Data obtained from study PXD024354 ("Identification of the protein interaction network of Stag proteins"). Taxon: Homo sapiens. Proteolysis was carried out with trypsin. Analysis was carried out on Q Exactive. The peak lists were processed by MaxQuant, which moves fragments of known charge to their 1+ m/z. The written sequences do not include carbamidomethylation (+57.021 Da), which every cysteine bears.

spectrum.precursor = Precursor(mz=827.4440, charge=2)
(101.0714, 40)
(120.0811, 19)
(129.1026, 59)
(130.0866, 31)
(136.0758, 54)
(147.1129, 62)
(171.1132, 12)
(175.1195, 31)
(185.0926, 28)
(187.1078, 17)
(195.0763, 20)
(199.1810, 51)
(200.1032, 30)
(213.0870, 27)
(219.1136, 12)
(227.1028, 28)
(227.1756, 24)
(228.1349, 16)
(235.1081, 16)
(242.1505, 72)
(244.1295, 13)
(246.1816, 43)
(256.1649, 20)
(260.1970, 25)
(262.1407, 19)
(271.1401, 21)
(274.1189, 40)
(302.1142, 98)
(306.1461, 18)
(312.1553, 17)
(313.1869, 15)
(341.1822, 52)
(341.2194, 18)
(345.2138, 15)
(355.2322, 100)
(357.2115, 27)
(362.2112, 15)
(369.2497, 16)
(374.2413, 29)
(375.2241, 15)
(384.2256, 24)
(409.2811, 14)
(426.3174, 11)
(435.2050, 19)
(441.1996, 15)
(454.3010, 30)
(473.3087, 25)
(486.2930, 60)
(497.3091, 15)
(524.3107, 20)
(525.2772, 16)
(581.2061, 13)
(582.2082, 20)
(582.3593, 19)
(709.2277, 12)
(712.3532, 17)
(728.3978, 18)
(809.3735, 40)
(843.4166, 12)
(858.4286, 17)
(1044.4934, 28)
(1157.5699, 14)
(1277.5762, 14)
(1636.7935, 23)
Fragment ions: y(1)+ at 147.1129; y(2)+ at 260.1970; y(4)+ at 486.2930; y(7)+ at 728.3978; y(8)+ at 843.4166; y(10)+ at 1044.4934; y(11)+ at 1157.5699; b(2)+ at 227.1756; b(3)+ at 355.2322; b(5)+ at 497.3091; y(1)-H2O+ at 129.1026; y(1)-NH3+ at 130.0866; a(2)+ at 199.1810; AAI internal at 256.1649; QAA internal at 271.1401; IQA internal at 313.1869; IQAA internal at 384.2256; Q immonium at 101.0714
Ranking:
- IIQAAINSDGGQPEIK: 0.99
Error: +0.1 ppm
Matched intensity: 35%
Cleavages seen: 9 of 15
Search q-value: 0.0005
Species: Homo sapiens
Residues whose order the peaks leave open: N7-S8, G10-Q12, P13-E14